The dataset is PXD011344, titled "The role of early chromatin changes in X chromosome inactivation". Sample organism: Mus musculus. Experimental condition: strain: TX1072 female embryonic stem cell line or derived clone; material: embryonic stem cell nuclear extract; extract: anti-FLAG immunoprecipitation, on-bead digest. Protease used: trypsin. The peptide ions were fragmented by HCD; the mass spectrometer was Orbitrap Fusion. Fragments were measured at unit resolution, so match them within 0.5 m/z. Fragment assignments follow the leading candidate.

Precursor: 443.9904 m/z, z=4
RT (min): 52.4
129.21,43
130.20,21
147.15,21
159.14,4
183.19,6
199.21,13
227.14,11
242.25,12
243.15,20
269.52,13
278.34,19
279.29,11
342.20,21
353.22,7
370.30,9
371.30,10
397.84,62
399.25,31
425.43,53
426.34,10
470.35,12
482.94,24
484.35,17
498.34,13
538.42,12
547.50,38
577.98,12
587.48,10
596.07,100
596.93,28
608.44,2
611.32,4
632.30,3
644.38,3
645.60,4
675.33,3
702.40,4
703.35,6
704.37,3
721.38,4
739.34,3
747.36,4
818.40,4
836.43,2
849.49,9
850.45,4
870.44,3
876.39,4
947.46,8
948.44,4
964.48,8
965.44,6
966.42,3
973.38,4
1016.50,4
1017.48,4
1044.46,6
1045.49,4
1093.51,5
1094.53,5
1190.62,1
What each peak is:
  147.15 y1
  849.49 y7
  425.43 y7 2+
  964.48 y8
  482.94 y8 2+
  1093.51 y9
  547.50 y9 2+
  1190.62 y10
  596.07 y10 2+
  397.84 y10 3+
  645.60 y11 2+
  242.25 b2
  484.35 b4
  243.15 b4 2+
  129.21 y1-H2O
  947.46 y8-NH3
  538.42 y9-H2O 2+
  850.45 y7 isotope
  948.44 y8-NH3 isotope
Sequence: IKLEVPEDLRQMCAK [firm]
Mods: none
Mass error: +0.0 ppm
Intensity explained: 56%
Bond coverage: 7 of 14
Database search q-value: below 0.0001
Protein: Fragile X messenger ribonucleoprotein 1 (Fmr1, P35922)
Residues: 129-143
Protein's organism: Mus musculus
Order not fixed by the main ion series: I1-K2, L3-E4, L9-A14